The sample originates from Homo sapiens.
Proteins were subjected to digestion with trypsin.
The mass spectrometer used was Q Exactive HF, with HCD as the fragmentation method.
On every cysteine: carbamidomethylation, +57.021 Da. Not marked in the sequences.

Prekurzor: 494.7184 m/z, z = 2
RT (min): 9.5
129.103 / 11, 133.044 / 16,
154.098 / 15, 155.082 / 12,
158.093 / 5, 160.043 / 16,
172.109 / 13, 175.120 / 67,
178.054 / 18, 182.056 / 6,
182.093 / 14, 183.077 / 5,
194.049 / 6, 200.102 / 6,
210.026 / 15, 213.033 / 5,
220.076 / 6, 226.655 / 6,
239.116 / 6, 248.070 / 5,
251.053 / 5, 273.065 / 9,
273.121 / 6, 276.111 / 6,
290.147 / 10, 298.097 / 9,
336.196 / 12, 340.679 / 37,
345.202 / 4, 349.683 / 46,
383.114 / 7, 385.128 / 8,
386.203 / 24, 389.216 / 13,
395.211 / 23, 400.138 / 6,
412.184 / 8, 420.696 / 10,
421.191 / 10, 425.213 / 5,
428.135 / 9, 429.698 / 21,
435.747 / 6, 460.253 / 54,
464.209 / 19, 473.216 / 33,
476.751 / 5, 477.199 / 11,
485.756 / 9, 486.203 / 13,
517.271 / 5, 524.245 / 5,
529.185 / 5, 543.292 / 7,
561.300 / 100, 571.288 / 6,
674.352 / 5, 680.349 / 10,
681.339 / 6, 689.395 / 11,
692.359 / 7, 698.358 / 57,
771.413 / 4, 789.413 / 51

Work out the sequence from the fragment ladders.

Neutral precursor mass: 987.422 Da, from m/z 494.7184 at charge 2+.

y ladder, starting at 19.018 for water plus a proton, read from the C-terminus:
y1 175.120: +156.102 = R
y2 290.147: +115.027 = D
y3 389.216: +99.069 = V
y4 460.253: +71.037 = A
y5 561.300: +101.047 = T
y6 698.358: +137.058 = H
Beyond the last y ion, up to the whole peptide (MH+): 290.07 = residues not identified by this step

b series from the N-terminal end, starting value H+ (1.007):
b 428.135: +427.128 = residues not identified by this step
b 529.185: +101.050 = T

Putting the steps together: (290.07 Da)HTAVDR. This is not a full sequence.

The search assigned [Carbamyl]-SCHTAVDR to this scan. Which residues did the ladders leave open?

290.07 = [Carbamyl]-SC[Carbamidomethyl] (calculated 290.068)
The peptide's calculated mass is 987.419 Da.

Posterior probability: 0.90
Interpreted peaks: 133.044: imm C(cam), 158.093: y1-17, 175.120: y1, 239.116: int(HT), 273.065: b2-18, 273.121: y2-17, 290.147: y2, 298.097: int(CH), 340.679: y6-18^2, 349.683: y6^2, 389.216: y3, 400.138: a3, 420.696: y7-18^2, 428.135: b3, 429.698: y7^2, 460.253: y4, 486.203: p-17^2, 529.185: b4, 543.292: y5-18, 561.300: y5, 680.349: y6-18, 681.339: y6-17, 698.358: y6